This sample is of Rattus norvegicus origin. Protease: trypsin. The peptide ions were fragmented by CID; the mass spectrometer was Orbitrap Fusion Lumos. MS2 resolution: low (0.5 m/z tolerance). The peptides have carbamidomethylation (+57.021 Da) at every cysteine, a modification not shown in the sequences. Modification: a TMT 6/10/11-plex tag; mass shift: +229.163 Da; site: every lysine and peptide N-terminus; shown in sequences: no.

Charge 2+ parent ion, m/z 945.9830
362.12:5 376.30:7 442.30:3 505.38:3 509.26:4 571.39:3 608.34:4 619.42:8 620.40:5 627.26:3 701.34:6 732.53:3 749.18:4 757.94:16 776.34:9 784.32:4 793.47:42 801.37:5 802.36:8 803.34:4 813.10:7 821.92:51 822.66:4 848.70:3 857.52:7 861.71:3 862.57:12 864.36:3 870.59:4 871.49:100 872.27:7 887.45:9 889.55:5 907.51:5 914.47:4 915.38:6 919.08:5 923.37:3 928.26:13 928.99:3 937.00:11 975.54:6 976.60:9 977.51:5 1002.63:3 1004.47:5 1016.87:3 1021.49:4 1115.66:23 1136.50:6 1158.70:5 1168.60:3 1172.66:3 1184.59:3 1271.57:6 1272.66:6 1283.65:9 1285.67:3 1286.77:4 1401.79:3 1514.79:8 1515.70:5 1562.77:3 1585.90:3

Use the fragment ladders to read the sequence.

A precursor at m/z 945.9830 with charge 2+ means a neutral mass of 1889.951 Da.

y ladder (C-terminus first), start = water + proton (19.018):
y ion 776.34: +757.32 = residues left unassigned
y ion 889.55: +113.21 = L/I
y ion 1004.47: +114.92 = D
y ion 1562.77: +558.30 = residues left unassigned
Difference between MH+ and the last y ion: 328.19 = V with the terminal +229.16

The b ladder begins at 1.007 (a proton) and is read from the N-terminus:
b2 442.30: +441.29 = possibly D + P, or L/I + V, after taking off the terminal +229.16
b3 571.39: +129.09 = E
b ion 887.45: +316.06 = possibly C(+57.02) + R
b ion 1002.63: +115.18 = D
b ion 1115.66: +113.03 = L/I
b ion 1172.66: +57.00 = G
b ion 1286.77: +114.11 = N
b ion 1401.79: +115.02 = D
b ion 1514.79: +113.00 = L/I
b ion 1585.90: +71.11 = A
Gap between the last b ion and the whole peptide (MH+, less water): 287.05 = possibly M + R, or T + W

Given the precursor mass, the b ion at 442.30 and the y ion at 1562.77 break bonds that are 113.10 apart: L/I

Result: VLE(316.06 Da)DLGNDLA(287.05 Da), incomplete where a mass is shown. Any L could be I.

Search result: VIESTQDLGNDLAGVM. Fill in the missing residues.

316.06 Da is STQ, whose residues add up to 316.138.
287.05 Da is GVM, whose residues add up to 287.130.
The whole peptide comes to 1889.961 Da, against 1889.951 measured.

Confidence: secure, 99%
Ions assigned:
776.34 y8
889.55 y9
1004.47 y10
1562.77 y15
442.30 b2
571.39 b3
887.45 b6
1002.63 b7
1115.66 b8
1172.66 b9
1286.77 b10
1401.79 b11
1514.79 b12
1585.90 b13
701.34 y7-H2O
870.59 b6-NH3
937.00 p-H2O²⁺
1515.70 b12 13C